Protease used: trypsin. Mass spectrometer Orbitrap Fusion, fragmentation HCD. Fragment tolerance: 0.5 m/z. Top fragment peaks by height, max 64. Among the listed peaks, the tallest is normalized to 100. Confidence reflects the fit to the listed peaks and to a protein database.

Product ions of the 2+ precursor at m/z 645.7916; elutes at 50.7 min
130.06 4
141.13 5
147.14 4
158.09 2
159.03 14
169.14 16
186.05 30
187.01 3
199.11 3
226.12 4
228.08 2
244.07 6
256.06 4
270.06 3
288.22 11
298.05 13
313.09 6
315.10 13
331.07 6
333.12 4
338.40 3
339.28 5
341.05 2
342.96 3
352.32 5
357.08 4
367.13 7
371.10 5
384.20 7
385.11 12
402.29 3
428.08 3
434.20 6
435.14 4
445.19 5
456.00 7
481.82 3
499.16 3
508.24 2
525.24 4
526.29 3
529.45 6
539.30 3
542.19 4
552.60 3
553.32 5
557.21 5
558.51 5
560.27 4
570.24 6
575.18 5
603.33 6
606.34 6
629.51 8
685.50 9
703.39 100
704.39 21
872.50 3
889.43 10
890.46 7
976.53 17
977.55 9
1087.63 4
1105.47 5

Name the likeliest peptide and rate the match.
ANESWPGDTWK (confidence 0.99)

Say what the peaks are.
y1-NH3 (130.06), y1 (147.14), a2 (158.09), imm W (159.03), b2-NH3 (169.14), b2 (186.05), b3-NH3 (298.05), b3 (315.10), y2 (333.12), b4-H2O (384.20), b4-NH3 (385.11), b4 (402.29), y3 (434.20), b5-H2O (570.24), y5 (606.34), b6 or y6-H2O (685.50), y6 (703.39), y6 13C (704.39), y7-NH3 (872.50), y7 (889.43), y7 13C (890.46), y8 (976.53), y8 13C (977.55), y9-H2O (1087.63), y9 (1105.47)